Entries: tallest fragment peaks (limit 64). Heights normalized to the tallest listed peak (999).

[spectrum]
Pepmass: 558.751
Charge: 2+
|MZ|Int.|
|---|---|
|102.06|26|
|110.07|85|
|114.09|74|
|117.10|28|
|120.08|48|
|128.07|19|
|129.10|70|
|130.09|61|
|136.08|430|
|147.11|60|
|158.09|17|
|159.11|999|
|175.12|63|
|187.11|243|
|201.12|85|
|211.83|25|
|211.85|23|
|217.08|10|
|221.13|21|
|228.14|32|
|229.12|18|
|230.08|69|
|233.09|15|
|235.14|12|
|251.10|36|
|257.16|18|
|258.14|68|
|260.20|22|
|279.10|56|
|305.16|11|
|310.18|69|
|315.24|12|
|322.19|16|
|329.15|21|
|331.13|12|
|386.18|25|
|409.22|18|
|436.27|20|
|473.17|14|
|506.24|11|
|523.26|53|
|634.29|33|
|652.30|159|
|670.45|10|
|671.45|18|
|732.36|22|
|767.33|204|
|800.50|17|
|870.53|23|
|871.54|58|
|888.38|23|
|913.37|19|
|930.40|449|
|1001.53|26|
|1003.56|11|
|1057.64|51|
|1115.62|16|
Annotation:
- y1 +R, 175.12
- y2 +F, 322.19
- y3 +S, 409.22
- y4 +N, 523.26
- y5 +E, 652.30
- y6 +D, 767.33
- y7 +Y, 930.40
- b2 +SV, 187.11
- y1-NH3, 158.09
- y2-NH3, 305.16
- y4-NH3, 506.24
- y5-H2O, 634.29
- y7-NH3, 913.37
- a2, 159.11
- int YD-CO, 251.10
- int YD, 279.10
- int ENS, 331.13
- imm(E), 102.06
- imm(F), 120.08
- imm(Y), 136.08
Match: SVYDENSFR
Match probability: 0.99
Calculated monoisotopic mass: 1115.4884 Da; Intensity explained: 70%; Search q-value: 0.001; Organism: Bacillus subtilis; Termini: one end was not made by the enzyme

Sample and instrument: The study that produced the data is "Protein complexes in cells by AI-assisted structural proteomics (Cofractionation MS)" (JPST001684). The material is from Bacillus subtilis subsp. subtilis str. 168. Sample details: strain: 168. Proteins were subjected to digestion with trypsin. Instrument for these spectra: Q Exactive.